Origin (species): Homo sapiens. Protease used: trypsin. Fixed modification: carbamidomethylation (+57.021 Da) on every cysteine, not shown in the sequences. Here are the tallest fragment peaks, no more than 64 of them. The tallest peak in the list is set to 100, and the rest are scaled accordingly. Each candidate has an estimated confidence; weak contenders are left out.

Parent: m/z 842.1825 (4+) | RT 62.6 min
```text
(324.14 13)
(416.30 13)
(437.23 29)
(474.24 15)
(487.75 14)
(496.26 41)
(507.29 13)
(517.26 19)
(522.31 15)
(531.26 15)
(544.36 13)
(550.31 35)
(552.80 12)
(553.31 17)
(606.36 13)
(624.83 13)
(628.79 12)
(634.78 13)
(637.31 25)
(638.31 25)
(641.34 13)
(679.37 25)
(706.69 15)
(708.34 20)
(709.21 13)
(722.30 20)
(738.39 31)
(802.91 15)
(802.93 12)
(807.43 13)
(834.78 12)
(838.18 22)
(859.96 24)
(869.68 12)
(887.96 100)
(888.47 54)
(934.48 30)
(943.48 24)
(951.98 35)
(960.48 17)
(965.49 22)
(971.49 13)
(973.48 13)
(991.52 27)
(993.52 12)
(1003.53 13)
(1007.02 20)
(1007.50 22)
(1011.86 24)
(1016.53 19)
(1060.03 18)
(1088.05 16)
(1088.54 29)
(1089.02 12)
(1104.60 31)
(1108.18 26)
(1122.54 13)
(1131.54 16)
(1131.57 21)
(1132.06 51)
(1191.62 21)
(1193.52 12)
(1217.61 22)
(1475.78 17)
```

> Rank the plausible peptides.
  WHLLQQQGLSGSQQGLEPVFEACLDQLRK - secure, 99%

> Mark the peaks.
ion	m/z
b_2	324.14
y_3	416.30
b_3	437.23
b_8-NH3++	487.75
b_8++	496.26
a_4	522.31
y_4	544.36
b_4	550.31
b_9++	552.80
b_11++	624.83
y_18+++	706.69
y_12++	738.39
y_13++	802.91
y_15++	887.96
b_7	934.48
y_16-NH3++	943.48
y_16++	951.98
b_8-H2O	973.48
b_8	991.52
y_8	1003.53
y_17-H2O++	1007.02
y_17-NH3++	1007.50
y_19++	1088.05
b_9	1104.60
y_20-H2O++	1122.54
y_20++	1131.57
y_20++ M+1	1132.06
b_10	1191.62
b_22++	1217.61
y_12	1475.78

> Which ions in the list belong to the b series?
b2, b3, b4, b7, b8, b9, b10, b11 and b22.